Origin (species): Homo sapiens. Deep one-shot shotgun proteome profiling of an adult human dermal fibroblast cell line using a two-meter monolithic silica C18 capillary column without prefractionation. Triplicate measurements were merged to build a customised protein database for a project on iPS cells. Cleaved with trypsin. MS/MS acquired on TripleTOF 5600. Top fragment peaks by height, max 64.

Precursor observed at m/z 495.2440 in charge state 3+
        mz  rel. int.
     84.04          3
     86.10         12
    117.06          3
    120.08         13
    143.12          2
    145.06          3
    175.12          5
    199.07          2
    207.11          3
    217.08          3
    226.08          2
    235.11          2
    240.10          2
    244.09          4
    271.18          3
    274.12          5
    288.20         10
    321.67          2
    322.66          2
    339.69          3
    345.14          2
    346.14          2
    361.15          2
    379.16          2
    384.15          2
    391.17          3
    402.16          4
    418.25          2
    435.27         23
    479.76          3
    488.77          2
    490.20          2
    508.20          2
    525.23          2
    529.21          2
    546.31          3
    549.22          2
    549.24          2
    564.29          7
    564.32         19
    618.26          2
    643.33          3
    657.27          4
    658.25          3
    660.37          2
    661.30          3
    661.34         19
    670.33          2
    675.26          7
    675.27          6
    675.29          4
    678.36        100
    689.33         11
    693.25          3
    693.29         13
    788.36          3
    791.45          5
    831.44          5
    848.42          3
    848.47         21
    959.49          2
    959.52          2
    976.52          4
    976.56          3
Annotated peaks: y1 +R (175.12), y2 +L (288.20), y3 +F (435.27), y4 +E (564.32), y5 +N (678.36), y5^2 (339.69), y6 +I (791.45), y7 +G (848.47), y8 +Q (976.52), y8^2 (488.77), y11^2 +FSE (670.33), b2 +GS (145.06), b4 +FS (379.16), b5 +E (508.20), b7 +QG (693.29), y2-17 (271.18), y3-17 (418.25), y4-18 (546.31), y5-17 (661.34), y7-17 (831.44), y8-17 (959.49), y8-18^2 (479.76), b3-18 (274.12), b4-18 (361.15), b5-18 (490.20), b6-18 (618.26), b7-18 (675.27), b8-18 (788.36), a2 (117.06), internal-SE-18 (199.07), internal-SE (217.08), internal-NE-18 (226.08), internal-SF (235.11), internal-NE (244.09), internal-NEF (391.17), internal-SEQG (402.16), imm E-18 (84.04), imm L/I (86.10), imm F (120.08)
Peptide: GSFSEQGINEFLR (high, 99%)
Elemental formula: C65H98N18O22
Mass error: -0.1 ppm
Bond coverage: 10 of 12
Taxon: Homo sapiens
Observed mass: 1482.710 Da